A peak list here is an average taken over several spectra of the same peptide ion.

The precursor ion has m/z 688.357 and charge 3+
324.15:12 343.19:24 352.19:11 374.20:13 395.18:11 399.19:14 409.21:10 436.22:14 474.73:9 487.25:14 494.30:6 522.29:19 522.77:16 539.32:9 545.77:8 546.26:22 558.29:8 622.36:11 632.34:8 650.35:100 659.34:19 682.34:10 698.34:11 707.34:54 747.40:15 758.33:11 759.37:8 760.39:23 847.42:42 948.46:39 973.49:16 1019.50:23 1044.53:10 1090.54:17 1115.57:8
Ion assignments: 324.15: int. PPE, 352.19: b3, 374.20: b7^2, 395.18: int. PPEA, 399.19: y3, 409.21: b4, 436.22: int. HGLQ, 474.73: y8^2, 487.25: b9^2, 494.30: a5, 522.29: b5, 522.77: b10^2, 545.77: y10^2, 546.26: y4, 558.29: b11^2, 622.36: a6, 632.34: b6-18, 650.35: b6, 659.34: y5, 682.34: precursor-18^3, 698.34: y13-18^2, 707.34: y13^2, 747.40: b7, 760.39: y6, 847.42: y7, 948.46: y8, 973.49: b9, 1019.50: y9, 1044.53: b10, 1090.54: y10, 1115.57: b11
Candidates:
* TLHGLQPPEAATSTLFHDK 99%
Molecular formula: C92H143N25O29
Matched intensity: 92%

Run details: Sample origin: Zea mays. The fragmentation method was CID.